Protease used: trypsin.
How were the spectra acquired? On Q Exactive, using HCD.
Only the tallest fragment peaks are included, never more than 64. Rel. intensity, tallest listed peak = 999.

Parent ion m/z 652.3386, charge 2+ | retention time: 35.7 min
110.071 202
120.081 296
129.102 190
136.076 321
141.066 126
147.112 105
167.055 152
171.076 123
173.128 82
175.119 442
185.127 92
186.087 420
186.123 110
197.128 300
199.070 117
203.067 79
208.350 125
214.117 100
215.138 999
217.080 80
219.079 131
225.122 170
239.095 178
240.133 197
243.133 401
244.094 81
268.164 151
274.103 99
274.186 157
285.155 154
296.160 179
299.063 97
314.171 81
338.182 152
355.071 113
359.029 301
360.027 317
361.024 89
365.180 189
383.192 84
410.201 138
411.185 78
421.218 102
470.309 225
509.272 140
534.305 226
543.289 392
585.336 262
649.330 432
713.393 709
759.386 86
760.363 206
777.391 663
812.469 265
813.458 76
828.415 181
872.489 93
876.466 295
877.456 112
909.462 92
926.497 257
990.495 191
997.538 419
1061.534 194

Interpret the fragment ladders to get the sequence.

The precursor, m/z 652.3386 with charge state 2+, has neutral mass 1302.663 Da.

y ladder, starting at 19.018 for water plus a proton, read from the C-terminus:
y1 175.119: +156.101 = R
y2 274.186: +99.067 = V
y3 421.218: +147.032 = M(+15.99)
y4 534.305: +113.087 = L/I
y5 649.330: +115.025 = D
y6 777.391: +128.061 = Q
y7 876.466: +99.075 = V
y8 990.495: +114.029 = N
y9 1061.534: +71.039 = A
Subtract the last y ion from the whole peptide (MH+): 242.14 = a gap (could be E + L/I, or K + N, in either order)

b ions: N-terminus first, starting mass one proton (1.007):
b2 243.133: +242.126 = a gap (could be E + L/I, or K + N, in either order)
b3 314.171: +71.038 = A

These steps get as far as [242.126 Da]ANVQDLM(+15.99)VR, leaving the gaps open. L = Leu or Ile.

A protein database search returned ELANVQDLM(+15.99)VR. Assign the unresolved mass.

EL accounts for the 242.126 gap (calc. 242.127).
The whole peptide comes to 1302.660 Da, against 1302.663 measured.

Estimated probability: 0.99
Annotated peaks:
m/z 175.12: y1 +R
m/z 274.19: y2 +V
m/z 421.22: y3 +M(+15.99)
m/z 534.31: y4 +L
m/z 649.33: y5 +D
m/z 777.39: y6 +Q
m/z 876.47: y7 +V
m/z 990.50: y8 +N
m/z 1061.53: y9 +A
m/z 243.13: b2 +EL
m/z 314.17: b3 +A
m/z 470.31: y4-CH4SO
m/z 585.34: y5-CH4SO
m/z 713.39: y6-CH4SO
m/z 759.39: y6-H2O
m/z 760.36: y6-NH3
m/z 926.50: y8-CH4SO
m/z 997.54: y9-CH4SO
m/z 225.12: b2-H2O
m/z 296.16: b3-H2O
m/z 410.20: b4-H2O
m/z 411.19: b4-NH3
m/z 509.27: b5-H2O
m/z 215.14: a2
m/z 285.16: ANV internal